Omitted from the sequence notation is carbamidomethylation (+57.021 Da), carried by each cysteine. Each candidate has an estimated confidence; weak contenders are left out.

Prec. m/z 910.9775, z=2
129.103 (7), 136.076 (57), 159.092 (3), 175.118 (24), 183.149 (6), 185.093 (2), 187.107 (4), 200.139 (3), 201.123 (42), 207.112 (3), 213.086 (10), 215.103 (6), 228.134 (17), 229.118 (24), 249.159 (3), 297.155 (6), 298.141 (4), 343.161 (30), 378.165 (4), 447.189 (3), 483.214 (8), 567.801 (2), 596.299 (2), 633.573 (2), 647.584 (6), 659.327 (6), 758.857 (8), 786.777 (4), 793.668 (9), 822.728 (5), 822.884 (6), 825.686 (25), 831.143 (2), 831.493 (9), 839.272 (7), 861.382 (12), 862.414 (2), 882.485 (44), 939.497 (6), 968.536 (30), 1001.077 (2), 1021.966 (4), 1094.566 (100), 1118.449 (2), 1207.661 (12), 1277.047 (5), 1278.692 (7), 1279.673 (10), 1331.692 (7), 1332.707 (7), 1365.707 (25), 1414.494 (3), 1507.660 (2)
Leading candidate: DLNLSALPDLYGQFVR
Confidence: 99%
Close rivals: none
Mods: none | Formula: C83H129N21O25 | Calculated mass: 1819.9468 Da | Backbone bonds with an ion: 8 of 15
Labelled peaks:
129.103 7 ?
136.076 57 Y immonium
159.092 3 ?
175.118 24 y1
183.149 6 ?
185.093 2 int. PD-CO
187.107 4 ?
200.139 3 int. LN-CO
201.123 42 a2
207.112 3 ?
213.086 10 int. PD
215.103 6 ?
228.134 17 int. LN
229.118 24 b2
249.159 3 ?
297.155 6 ?
298.141 4 ?
343.161 30 b3
378.165 4 ?
447.189 3 ?
483.214 8 ?
567.801 2 ?
596.299 2 b6-H2O
633.573 2 ?
647.584 6 ?
659.327 6 ?
758.857 8 ?
786.777 4 ?
793.668 9 ?
822.728 5 ?
822.884 6 ?
825.686 25 ?
831.143 2 ?
831.493 9 ?
839.272 7 ?
861.382 12 ?
862.414 2 ?
882.485 44 y7
939.497 6 ?
968.536 30 ?
1001.077 2 ?
1021.966 4 ?
1094.566 100 y9
1118.449 2 ?
1207.661 12 y10
1277.047 5 ?
1278.692 7 y11
1279.673 10 ?
1331.692 7 ?
1332.707 7 ?
1365.707 25 y12
1414.494 3 ?
1507.660 2 ?

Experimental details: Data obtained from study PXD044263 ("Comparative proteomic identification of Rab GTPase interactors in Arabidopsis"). The sample was obtained from Arabidopsis thaliana. Recorded for this sample: strain: Col-0; material: roots; treatment: naphthyl acetic acid; dose: 5 µM; time: 3 days after treatment (17 days growth); medium: 0.3x Murashige and Skoog, 1% sucrose, liquid; extract: anti-GFP co-immunoprecipitation of crosslinked microsomes. The protein sample was treated with trypsin for digestion. The peptides were measured on Q Exactive.